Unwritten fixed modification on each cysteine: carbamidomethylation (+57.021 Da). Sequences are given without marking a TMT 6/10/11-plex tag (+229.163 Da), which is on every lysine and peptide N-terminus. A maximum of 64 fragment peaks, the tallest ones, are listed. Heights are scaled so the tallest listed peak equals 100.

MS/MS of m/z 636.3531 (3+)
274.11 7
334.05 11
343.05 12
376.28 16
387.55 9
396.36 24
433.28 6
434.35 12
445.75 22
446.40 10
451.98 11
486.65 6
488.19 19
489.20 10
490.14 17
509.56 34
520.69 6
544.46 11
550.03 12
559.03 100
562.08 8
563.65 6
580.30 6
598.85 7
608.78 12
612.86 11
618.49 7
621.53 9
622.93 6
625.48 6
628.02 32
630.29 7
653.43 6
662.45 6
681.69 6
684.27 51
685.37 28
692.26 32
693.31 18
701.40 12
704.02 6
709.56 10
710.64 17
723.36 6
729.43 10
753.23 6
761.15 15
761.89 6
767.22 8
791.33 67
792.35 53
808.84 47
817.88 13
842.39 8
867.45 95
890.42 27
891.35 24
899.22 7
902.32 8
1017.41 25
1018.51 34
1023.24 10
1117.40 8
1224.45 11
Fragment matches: y2 (274.11) | y4 (488.19) | y6 (684.27) | y7 (902.32) | y7 2+ (451.98) | y8 (1017.41) | y8 2+ (509.56) | y9 2+ (559.03) | y10 2+ (608.78) | b4 (692.26) | b5 (791.33) | b6 (890.42) | b6 2+ (445.75) | b10 2+ (710.64) | b11 2+ (761.15) | b12 2+ (817.88) | b13 2+ (867.45) | b10-H2O 2+ (701.40) | p-H2O 3+ (630.29) | y6 isotope (685.37) | b4 isotope (693.31)
What it could be:
* AYDLVVDW(+31.99)PVTLVR (confidence 0.90)
Modified residues: dioxidation on W8
Calculated monoisotopic mass: 1906.0403 Da
Precursor error: -1.5 ppm
Explained intensity: 54%
Protein: NADH dehydrogenase [ubiquinone] 1 beta subcomplex subunit 10 (Ndufb10, Q9DCS9)
Protein positions: 36-49
Organism: Mus musculus
Precursor neutral mass: 1906.037 Da

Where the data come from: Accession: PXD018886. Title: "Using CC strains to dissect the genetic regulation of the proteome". The sample comes from Mus musculus. Sample conditions: material: liver; strain: Collaborative Cross inbred strains (mixed); mixed: 10 Collaborative Cross mice of both sexes plus pooled reference channel. The proteins had been digested by trypsin. Acquired on Orbitrap Fusion Lumos with CID. Expect fragment mass errors of up to 0.5 m/z.